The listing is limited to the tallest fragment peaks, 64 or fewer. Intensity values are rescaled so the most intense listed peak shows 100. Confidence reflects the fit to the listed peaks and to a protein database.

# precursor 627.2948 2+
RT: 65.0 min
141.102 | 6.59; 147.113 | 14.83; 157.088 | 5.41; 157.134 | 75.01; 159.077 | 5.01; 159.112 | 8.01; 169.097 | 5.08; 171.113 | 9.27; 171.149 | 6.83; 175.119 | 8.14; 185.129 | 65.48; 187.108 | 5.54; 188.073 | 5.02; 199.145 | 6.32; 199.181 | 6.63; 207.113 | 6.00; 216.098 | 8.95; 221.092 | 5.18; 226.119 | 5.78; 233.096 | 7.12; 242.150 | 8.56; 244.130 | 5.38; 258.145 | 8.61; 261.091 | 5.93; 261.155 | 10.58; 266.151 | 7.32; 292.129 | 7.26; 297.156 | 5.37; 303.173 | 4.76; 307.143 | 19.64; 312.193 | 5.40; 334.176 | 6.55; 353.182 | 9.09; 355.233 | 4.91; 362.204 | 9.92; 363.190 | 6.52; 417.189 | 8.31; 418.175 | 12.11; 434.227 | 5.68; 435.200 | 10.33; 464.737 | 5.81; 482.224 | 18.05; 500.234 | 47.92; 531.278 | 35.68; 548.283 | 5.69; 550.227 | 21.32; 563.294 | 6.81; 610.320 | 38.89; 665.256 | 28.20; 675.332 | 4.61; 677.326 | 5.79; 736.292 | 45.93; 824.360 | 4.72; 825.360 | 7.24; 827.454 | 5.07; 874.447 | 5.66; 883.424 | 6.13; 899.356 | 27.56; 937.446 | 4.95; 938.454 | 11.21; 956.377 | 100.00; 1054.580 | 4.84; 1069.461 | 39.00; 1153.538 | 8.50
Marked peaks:
147.113 → y1
157.134 → a2
171.113 → internal-LG
185.129 → b2
221.092 → internal-GY
292.129 → internal-GYA
307.143 → y2
334.176 → internal-LGY
355.233 → b4
417.189 → y3-H2O
418.175 → y3-NH3
435.200 → y3
550.227 → y4
665.256 → y5
736.292 → y6
899.356 → y7
956.377 → y8
1069.461 → y9
Putative IDs:
1) ALLGYADDQC[Carbamidomethyl]K: 99%
Molecular formula: C53H84N14O19S; Error: -0.6 ppm; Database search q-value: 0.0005; Observed mass: 1252.575 Da; Peptide ends: one end was not made by the enzyme; Residues the ladder does not order: A1-L2

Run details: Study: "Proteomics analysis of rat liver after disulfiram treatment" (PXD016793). Sample origin: Rattus norvegicus. Cleaved with trypsin. Instrument and fragmentation method: Q Exactive, HCD.